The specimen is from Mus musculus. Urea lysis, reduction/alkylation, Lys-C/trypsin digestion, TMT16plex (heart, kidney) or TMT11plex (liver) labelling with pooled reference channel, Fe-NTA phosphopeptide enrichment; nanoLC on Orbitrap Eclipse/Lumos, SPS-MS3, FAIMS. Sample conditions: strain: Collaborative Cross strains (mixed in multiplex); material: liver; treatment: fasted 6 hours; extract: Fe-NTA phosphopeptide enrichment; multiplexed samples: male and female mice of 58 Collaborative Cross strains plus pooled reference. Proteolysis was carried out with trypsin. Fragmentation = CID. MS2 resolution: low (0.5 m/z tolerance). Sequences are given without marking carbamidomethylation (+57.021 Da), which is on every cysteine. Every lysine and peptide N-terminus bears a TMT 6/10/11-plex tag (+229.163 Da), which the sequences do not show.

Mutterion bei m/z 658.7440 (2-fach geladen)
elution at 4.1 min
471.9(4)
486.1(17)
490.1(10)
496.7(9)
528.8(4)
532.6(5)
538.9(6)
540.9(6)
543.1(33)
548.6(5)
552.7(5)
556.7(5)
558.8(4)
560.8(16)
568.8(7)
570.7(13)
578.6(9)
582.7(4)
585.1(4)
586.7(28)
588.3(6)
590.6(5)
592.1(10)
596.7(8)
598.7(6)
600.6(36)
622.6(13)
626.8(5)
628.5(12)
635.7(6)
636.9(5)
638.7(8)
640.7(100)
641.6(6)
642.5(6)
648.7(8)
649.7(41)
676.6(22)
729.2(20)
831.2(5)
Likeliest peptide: unknown